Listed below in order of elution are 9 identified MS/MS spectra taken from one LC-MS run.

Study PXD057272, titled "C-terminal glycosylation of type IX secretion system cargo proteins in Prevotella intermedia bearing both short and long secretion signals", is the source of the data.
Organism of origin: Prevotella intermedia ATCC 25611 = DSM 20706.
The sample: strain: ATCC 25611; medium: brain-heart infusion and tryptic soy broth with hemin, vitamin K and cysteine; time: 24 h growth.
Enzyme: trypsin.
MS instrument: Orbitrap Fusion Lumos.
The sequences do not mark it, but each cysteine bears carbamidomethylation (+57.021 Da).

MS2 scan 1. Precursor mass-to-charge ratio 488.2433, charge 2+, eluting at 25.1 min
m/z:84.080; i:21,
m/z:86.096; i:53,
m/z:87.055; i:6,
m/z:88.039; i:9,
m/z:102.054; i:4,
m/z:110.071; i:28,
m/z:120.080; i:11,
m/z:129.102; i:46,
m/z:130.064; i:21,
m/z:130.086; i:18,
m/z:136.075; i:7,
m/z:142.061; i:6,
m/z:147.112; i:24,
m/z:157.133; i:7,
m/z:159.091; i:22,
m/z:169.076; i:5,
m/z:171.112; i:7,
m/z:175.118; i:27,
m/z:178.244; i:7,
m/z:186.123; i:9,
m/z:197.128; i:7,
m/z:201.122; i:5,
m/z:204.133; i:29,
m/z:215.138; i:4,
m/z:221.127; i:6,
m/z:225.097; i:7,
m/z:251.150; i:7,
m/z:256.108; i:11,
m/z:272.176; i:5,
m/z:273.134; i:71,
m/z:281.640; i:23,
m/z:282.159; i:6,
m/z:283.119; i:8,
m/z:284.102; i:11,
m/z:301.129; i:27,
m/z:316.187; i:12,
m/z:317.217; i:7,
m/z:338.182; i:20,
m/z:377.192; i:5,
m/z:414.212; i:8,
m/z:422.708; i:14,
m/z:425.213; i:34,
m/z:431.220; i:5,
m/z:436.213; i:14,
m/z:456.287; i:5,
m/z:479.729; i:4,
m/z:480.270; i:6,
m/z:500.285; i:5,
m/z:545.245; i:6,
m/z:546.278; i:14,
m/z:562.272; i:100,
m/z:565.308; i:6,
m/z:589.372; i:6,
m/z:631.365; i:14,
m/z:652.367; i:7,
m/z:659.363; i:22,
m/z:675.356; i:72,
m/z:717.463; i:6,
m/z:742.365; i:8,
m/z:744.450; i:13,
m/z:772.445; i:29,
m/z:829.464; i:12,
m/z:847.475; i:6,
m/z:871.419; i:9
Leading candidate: NWIHSYR [99%]
Theoretical neutral mass: 974.4722 Da
Precursor error: -0.2 ppm
Bond coverage: 6 of 6
Ion assignments:
* 175.118 = y1 +R
* 338.182 = y2 +Y
* 425.213 = y3 +S
* 562.272 = y4 +H
* 281.640 = y4++
* 675.356 = y5 +I
* 431.220 = y6++ +W
* 301.129 = b2 +NW
* 414.212 = b3 +I
* 545.245 = y4-NH3
* 422.708 = y6-NH3++
* 283.119 = b2-H2O
* 284.102 = b2-NH3
* 87.055 = a1
* 273.134 = a2
* 479.729 = p-NH3++
* 225.097 = internal HS
* 251.150 = internal IH
* 86.096 = Imm-L/I
* 110.071 = Imm-H
* 136.075 = Imm-Y
* 159.091 = Imm-W
Probable second peptide in the scan: FRQNLLGK, charge 2, m/z 488.29; its peaks: y1 147.112, y2 204.133, y3 317.217, b4 546.278, b5 659.363, b6 772.445, b7 829.464

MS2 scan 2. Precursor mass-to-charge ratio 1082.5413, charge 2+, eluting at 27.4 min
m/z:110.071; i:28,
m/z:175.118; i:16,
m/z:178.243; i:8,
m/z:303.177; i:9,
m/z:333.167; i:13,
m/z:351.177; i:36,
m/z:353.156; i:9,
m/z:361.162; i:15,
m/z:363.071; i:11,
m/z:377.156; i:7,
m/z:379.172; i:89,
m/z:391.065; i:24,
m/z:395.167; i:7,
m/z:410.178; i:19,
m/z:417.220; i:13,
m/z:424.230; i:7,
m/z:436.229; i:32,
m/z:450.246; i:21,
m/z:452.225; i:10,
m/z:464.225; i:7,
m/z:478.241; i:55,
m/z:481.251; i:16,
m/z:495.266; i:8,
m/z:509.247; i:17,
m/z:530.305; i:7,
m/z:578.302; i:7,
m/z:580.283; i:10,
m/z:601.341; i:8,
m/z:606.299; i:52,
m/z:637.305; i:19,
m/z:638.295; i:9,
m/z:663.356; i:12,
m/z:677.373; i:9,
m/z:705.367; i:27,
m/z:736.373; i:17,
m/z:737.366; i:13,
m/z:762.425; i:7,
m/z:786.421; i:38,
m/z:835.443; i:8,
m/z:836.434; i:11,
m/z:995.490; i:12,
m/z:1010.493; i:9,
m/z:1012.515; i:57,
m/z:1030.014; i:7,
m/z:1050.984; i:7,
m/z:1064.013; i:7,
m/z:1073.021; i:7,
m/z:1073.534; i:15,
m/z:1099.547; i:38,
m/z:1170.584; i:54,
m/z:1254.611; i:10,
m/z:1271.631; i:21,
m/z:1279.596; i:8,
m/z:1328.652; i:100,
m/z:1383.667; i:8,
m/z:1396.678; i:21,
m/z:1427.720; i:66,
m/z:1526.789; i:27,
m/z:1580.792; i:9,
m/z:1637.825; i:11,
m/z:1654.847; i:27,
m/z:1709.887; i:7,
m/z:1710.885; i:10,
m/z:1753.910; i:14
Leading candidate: AGSHVQVVGTASPEGGAELNQR [85%]
Theoretical neutral mass: 2163.0669 Da
Precursor error: +0.5 ppm
Bond coverage: 8 of 21
Ion assignments:
* 175.118 = y1 +R
* 303.177 = y2 +Q
* 417.220 = y3 +N
* 530.305 = y4 +L
* 353.156 = b4
* 452.225 = b5 +V
* 580.283 = b6 +Q
* 835.443 = b9 +VVG
* 995.490 = b21++
* 495.266 = b11-H2O++
* 424.230 = a5
* 1073.534 = p-H2O++
* 110.071 = Imm-H

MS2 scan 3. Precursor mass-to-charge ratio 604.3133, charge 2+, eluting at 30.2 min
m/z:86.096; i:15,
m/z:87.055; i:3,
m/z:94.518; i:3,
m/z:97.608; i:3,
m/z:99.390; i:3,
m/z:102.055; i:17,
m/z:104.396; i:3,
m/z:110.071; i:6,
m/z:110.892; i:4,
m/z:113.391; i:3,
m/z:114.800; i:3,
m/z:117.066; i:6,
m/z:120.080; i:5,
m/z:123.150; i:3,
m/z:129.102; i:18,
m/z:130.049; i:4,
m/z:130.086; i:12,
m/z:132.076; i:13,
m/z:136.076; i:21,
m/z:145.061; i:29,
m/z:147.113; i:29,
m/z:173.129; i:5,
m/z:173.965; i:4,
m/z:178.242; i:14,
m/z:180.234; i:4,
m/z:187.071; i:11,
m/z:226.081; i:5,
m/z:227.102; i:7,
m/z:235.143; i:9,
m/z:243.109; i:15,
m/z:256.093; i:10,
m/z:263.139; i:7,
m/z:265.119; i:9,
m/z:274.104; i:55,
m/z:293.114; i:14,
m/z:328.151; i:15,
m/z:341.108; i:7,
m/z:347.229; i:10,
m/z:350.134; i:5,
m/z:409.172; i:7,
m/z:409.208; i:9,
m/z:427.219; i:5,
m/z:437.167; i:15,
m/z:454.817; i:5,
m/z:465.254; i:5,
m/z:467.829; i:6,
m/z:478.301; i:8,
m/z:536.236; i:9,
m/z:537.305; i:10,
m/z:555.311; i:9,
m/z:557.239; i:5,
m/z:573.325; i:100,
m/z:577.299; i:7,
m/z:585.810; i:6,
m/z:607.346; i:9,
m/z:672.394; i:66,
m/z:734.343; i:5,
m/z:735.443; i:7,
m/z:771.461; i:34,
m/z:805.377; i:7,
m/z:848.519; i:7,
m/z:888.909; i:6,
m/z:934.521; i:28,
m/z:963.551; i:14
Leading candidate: SGEYVVPETVK [99%]
Theoretical neutral mass: 1206.6132 Da
Precursor error: -1.0 ppm
Bond coverage: 7 of 10
Ion assignments:
* 147.113 = y1 +K
* 347.229 = y3 +TV
* 573.325 = y5 +PE
* 672.394 = y6 +V
* 771.461 = y7 +V
* 934.521 = y8 +Y
* 145.061 = b2 +SG
* 274.104 = b3 +E
* 437.167 = b4 +Y
* 536.236 = b5 +V
* 129.102 = y1-H2O
* 130.086 = y1-NH3
* 555.311 = y5-H2O
* 256.093 = b3-H2O
* 117.066 = a2
* 409.172 = a4
* 187.071 = internal GE
* 227.102 = internal PE
* 235.143 = internal YV-CO
* 263.139 = internal YV
* 265.119 = internal EY-CO
* 293.114 = internal EY
* 328.151 = internal PET
* 350.134 = internal GEY
* 427.219 = internal VPET
* 102.055 = Imm-E
* 136.076 = Imm-Y
Probable second peptide in the scan: NQDLKEFALK, charge 2, m/z 603.33; its peaks: b2 243.109, y4 478.301, y5 607.346, y6 735.443, y7 848.519, y8 963.551

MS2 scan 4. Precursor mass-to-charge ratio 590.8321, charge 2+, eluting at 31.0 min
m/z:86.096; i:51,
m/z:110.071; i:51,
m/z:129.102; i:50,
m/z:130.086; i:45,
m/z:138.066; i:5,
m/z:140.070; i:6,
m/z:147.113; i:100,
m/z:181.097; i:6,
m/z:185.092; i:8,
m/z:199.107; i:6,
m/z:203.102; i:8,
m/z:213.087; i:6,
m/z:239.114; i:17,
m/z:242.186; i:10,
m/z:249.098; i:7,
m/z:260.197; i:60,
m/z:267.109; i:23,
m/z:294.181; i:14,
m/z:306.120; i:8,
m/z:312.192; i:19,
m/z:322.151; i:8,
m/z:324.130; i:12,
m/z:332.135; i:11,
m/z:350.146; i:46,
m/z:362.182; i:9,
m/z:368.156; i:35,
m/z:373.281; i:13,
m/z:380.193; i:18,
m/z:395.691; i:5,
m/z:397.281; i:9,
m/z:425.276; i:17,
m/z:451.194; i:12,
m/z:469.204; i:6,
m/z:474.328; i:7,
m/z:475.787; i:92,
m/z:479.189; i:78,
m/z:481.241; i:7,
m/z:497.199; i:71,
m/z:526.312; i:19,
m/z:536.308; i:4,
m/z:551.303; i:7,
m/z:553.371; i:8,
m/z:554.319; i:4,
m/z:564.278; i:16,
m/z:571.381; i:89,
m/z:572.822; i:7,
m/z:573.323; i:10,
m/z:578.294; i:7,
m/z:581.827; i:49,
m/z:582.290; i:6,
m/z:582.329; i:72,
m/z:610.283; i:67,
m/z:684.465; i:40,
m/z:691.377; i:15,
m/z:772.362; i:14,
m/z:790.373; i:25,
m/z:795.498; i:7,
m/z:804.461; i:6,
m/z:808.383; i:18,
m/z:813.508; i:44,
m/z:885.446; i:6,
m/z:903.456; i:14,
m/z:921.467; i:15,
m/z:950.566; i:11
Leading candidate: ETHEIPTLLK [99%]
Theoretical neutral mass: 1179.6499 Da
Precursor error: -0.2 ppm
Bond coverage: 9 of 9
Ion assignments:
* 147.113 = y1 +K
* 260.197 = y2 +L
* 373.281 = y3 +L
* 474.328 = y4 +T
* 571.381 = y5 +P
* 684.465 = y6 +I
* 813.508 = y7 +E
* 950.566 = y8 +H
* 475.787 = y8++
* 526.312 = y9++ +T
* 368.156 = b3 +ETH
* 497.199 = b4 +E
* 610.283 = b5 +I
* 808.383 = b7 +PT
* 921.467 = b8 +L
* 129.102 = y1-H2O
* 130.086 = y1-NH3
* 242.186 = y2-H2O
* 553.371 = y5-H2O
* 795.498 = y7-H2O
* 213.087 = b2-H2O
* 350.146 = b3-H2O
* 479.189 = b4-H2O
* 790.373 = b7-H2O
* 395.691 = b7-H2O++
* 903.456 = b8-H2O
* 203.102 = a2
* 469.204 = a4
* 582.290 = a5
* 581.827 = p-H2O++
* 181.097 = internal PT-H2O
* 199.107 = internal PT
* 239.114 = internal TH
* 249.098 = internal HE-H2O
* 267.109 = internal HE
* 294.181 = internal IPT-H2O
* 312.192 = internal IPT
* 362.182 = internal HEI-H2O
* 380.193 = internal HEI
* 425.276 = internal IPTL
* 481.241 = internal THEI
* 86.096 = Imm-L/I
* 110.071 = Imm-H

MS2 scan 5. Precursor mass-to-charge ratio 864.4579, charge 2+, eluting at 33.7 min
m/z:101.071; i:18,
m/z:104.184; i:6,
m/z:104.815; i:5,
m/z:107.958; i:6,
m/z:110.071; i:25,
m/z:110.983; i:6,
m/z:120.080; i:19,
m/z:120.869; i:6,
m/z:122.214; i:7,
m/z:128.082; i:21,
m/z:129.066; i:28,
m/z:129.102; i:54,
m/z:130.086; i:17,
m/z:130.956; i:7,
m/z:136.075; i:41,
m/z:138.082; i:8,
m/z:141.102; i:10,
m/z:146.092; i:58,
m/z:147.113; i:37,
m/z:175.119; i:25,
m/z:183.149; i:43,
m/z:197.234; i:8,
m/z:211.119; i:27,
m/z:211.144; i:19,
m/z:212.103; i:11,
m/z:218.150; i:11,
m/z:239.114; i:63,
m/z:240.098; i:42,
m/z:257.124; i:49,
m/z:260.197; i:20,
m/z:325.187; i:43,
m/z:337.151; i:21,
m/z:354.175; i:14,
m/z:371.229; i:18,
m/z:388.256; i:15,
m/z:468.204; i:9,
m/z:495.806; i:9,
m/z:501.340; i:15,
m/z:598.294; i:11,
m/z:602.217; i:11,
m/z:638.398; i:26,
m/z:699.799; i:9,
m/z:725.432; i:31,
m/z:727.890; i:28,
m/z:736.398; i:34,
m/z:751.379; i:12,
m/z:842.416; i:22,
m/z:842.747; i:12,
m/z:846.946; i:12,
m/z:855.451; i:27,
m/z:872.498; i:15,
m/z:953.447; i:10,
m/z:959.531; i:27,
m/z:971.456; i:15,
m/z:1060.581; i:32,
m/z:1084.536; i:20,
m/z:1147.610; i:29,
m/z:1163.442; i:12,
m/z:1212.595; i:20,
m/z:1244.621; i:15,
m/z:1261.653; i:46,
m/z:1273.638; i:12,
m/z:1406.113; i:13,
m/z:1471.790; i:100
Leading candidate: QQPLNSTSFSHLQLK [99%]
Theoretical neutral mass: 1726.9002 Da
Precursor error: +0.6 ppm
Bond coverage: 13 of 14
Ion assignments:
* 147.113 = y1 +K
* 260.197 = y2 +L
* 388.256 = y3 +Q
* 501.340 = y4 +L
* 638.398 = y5 +H
* 725.432 = y6 +S
* 872.498 = y7 +F
* 959.531 = y8 +S
* 1060.581 = y9 +T
* 1147.610 = y10 +S
* 1261.653 = y11 +N
* 1471.790 = y13 +PL
* 736.398 = y13++
* 257.124 = b2 +QQ
* 354.175 = b3 +P
* 129.102 = y1-H2O
* 130.086 = y1-NH3
* 371.229 = y3-NH3
* 1244.621 = y11-NH3
* 727.890 = y13-NH3++
* 239.114 = b2-H2O
* 240.098 = b2-NH3
* 337.151 = b3-NH3
* 751.379 = b7-H2O
* 101.071 = a1
* 855.451 = p-H2O++
* 183.149 = internal PL-CO
* 211.144 = internal PL
* 325.187 = internal PLN
* 110.071 = Imm-H
* 120.080 = Imm-F

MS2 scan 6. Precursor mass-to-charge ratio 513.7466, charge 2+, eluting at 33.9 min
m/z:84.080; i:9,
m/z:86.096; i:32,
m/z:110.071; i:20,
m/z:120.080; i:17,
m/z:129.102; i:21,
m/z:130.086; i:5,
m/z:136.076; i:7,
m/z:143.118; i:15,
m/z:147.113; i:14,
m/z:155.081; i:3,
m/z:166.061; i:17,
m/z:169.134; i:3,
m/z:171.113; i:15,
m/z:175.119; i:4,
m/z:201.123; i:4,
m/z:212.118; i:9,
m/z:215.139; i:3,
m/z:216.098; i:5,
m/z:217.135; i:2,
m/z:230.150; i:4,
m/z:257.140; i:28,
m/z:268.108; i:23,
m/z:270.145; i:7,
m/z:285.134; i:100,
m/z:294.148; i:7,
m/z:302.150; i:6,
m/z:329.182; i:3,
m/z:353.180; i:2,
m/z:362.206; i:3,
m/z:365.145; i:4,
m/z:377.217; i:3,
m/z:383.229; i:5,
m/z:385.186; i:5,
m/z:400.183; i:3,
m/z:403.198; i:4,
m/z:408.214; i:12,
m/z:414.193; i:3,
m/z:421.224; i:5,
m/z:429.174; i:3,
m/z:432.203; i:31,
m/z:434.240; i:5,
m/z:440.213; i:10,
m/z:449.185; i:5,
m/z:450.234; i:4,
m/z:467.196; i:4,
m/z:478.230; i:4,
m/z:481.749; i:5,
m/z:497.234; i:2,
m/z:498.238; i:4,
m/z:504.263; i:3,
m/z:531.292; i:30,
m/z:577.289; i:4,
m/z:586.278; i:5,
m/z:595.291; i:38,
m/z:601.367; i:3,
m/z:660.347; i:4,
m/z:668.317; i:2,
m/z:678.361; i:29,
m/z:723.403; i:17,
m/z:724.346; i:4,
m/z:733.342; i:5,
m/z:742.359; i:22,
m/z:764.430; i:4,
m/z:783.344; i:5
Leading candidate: FHFPGFM[Oxidation]K [99%]
Theoretical neutral mass: 1025.4793 Da
Precursor error: -0.6 ppm
Bond coverage: 7 of 7
Ion assignments:
* 147.113 = y1 +K
* 294.148 = y2 +M[Oxidation]
* 498.238 = y4 +GF
* 595.291 = y5 +P
* 742.359 = y6 +F
* 440.213 = y7++ +H
* 285.134 = b2 +FH
* 432.203 = b3 +F
* 586.278 = b5 +PG
* 733.342 = b6 +F
* 129.102 = y1-H2O
* 130.086 = y1-NH3
* 230.150 = y2-CH4SO
* 377.217 = y3-CH4SO
* 434.240 = y4-CH4SO
* 531.292 = y5-CH4SO
* 678.361 = y6-CH4SO
* 408.214 = y7-CH4SO++
* 414.193 = b3-H2O
* 257.140 = a2
* 481.749 = p-CH4SO++
* 155.081 = internal PG
* 302.150 = internal FPG
* 449.185 = internal PGFM[Oxidation]
* 84.080 = Imm-K-NH3
* 110.071 = Imm-H
* 120.080 = Imm-F

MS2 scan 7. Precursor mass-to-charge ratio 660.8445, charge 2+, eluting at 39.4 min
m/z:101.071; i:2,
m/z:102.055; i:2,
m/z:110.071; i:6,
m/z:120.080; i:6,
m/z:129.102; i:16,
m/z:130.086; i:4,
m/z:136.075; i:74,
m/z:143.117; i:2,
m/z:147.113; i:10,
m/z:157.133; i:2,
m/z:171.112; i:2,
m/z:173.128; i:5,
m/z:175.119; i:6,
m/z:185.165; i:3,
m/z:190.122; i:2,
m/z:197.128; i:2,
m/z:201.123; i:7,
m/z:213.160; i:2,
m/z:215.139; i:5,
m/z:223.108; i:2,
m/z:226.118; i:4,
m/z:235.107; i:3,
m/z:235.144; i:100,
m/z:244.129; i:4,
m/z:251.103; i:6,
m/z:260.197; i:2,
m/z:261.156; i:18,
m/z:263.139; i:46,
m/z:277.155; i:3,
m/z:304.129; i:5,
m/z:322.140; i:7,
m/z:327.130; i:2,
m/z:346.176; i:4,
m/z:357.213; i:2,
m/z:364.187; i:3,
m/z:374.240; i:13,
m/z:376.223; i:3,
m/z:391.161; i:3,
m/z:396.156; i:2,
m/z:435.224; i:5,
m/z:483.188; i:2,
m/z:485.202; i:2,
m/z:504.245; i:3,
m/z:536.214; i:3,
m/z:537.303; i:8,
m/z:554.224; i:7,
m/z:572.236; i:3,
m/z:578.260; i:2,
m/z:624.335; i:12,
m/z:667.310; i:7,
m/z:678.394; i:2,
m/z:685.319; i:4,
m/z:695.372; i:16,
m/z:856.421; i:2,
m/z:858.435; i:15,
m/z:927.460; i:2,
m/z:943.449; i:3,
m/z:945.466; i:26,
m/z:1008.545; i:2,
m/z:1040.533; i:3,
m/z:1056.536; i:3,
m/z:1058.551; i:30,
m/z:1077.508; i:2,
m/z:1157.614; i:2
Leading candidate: YVLSYASYINK [99%]
Theoretical neutral mass: 1319.6762 Da
Precursor error: -1.3 ppm
Bond coverage: 10 of 10
Ion assignments:
* 147.113 = y1 +K
* 261.156 = y2 +N
* 374.240 = y3 +I
* 537.303 = y4 +Y
* 624.335 = y5 +S
* 695.372 = y6 +A
* 858.435 = y7 +Y
* 945.466 = y8 +S
* 1058.551 = y9 +L
* 1157.614 = y10 +V
* 263.139 = b2 +YV
* 376.223 = b3 +L
* 129.102 = y1-H2O
* 130.086 = y1-NH3
* 244.129 = y2-NH3
* 357.213 = y3-NH3
* 927.460 = y8-H2O
* 1040.533 = y9-H2O
* 235.144 = a2
* 173.128 = internal LS-CO
* 185.165 = internal VL-CO
* 201.123 = internal LS
* 213.160 = internal VL
* 223.108 = internal SY-CO
* 235.107 = internal YA
* 251.103 = internal SY
* 277.155 = internal YI
* 304.129 = internal SYA-H2O
* 322.140 = internal SYA
* 346.176 = internal LSY-H2O
* 364.187 = internal LSY
* 435.224 = internal LSYA
* 485.202 = internal YASY
* 136.075 = Imm-Y

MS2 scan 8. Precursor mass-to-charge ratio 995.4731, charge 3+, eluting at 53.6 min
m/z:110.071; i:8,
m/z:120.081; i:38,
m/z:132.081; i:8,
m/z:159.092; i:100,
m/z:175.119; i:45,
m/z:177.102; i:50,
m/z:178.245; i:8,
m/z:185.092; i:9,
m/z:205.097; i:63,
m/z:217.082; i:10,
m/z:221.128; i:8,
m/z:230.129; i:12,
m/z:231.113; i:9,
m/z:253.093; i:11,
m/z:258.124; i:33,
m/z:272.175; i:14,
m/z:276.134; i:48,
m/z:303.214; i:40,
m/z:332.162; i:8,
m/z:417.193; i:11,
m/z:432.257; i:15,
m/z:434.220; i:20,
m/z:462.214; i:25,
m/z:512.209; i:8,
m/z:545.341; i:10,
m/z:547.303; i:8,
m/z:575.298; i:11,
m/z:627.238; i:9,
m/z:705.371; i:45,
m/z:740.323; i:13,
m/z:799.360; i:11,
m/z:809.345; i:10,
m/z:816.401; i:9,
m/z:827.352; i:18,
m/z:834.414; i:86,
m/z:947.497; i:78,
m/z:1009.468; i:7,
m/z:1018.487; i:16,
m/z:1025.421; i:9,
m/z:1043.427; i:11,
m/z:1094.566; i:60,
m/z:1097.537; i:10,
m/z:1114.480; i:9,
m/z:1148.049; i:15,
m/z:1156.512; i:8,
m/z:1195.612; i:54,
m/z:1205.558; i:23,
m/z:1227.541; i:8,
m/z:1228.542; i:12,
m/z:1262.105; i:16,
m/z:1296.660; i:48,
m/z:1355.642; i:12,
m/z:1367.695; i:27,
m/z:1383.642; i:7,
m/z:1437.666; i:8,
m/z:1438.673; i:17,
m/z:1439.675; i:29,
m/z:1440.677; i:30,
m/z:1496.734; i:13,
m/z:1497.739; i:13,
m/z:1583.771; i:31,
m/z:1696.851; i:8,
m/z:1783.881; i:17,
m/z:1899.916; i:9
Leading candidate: GFAWLDTGTHDSLSEATTFIECIEKR [99%]
Theoretical neutral mass: 2983.4022 Da
Precursor error: -1.6 ppm
Bond coverage: 21 of 25
Ion assignments:
* 175.119 = y1 +R
* 303.214 = y2 +K
* 432.257 = y3 +E
* 545.341 = y4 +I
* 705.371 = y5 +C
* 834.414 = y6 +E
* 947.497 = y7 +I
* 1094.566 = y8 +F
* 1195.612 = y9 +T
* 1296.660 = y10 +T
* 1367.695 = y11 +A
* 1496.734 = y12 +E
* 1583.771 = y13 +S
* 1696.851 = y14 +L
* 1783.881 = y15 +S
* 1018.487 = y17++ +HD
* 1148.049 = y20++ +TGT
* 1205.558 = y21++ +D
* 1262.105 = y22++ +L
* 205.097 = b2 +GF
* 276.134 = b3 +A
* 462.214 = b4 +W
* 575.298 = b5 +L
* 816.401 = y6-H2O
* 258.124 = b3-H2O
* 1383.642 = b13-H2O
* 177.102 = a2
* 434.220 = a4
* 547.303 = a5
* 217.082 = internal DT
* 253.093 = internal HD
* 110.071 = Imm-H
* 120.081 = Imm-F
* 159.092 = Imm-W
* 1497.739 = y12 M+1

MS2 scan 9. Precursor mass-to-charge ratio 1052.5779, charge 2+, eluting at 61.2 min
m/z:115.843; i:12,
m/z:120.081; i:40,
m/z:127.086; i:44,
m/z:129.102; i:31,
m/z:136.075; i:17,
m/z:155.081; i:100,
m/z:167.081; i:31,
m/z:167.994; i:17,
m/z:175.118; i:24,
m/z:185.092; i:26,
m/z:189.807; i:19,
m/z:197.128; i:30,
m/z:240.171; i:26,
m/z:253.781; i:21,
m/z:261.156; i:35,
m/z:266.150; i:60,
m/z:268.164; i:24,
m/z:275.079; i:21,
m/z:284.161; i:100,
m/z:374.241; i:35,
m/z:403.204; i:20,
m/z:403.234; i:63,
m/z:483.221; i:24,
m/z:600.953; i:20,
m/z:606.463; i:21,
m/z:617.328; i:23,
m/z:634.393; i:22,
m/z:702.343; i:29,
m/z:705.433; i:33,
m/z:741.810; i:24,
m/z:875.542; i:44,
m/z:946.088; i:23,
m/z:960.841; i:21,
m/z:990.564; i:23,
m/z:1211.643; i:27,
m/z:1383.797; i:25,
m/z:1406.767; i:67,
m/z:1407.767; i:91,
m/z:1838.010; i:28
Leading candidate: GPIPSVFPVGYDGIAFIINK [90%]
Theoretical neutral mass: 2103.1405 Da
Precursor error: +0.4 ppm
Bond coverage: 9 of 19
Ion assignments:
* 261.156 = y2 +NK
* 374.241 = y3 +I
* 634.393 = y5 +FI
* 705.433 = y6 +A
* 875.542 = y8 +GI
* 990.564 = y9 +D
* 1406.767 = y13
* 155.081 = b2 +GP
* 268.164 = b3 +I
* 129.102 = y1-H2O
* 127.086 = a2
* 240.171 = a3
* 266.150 = internal PSV-H2O
* 284.161 = internal PSV
* 120.081 = Imm-F
* 136.075 = Imm-Y
* 1407.767 = y13 M+1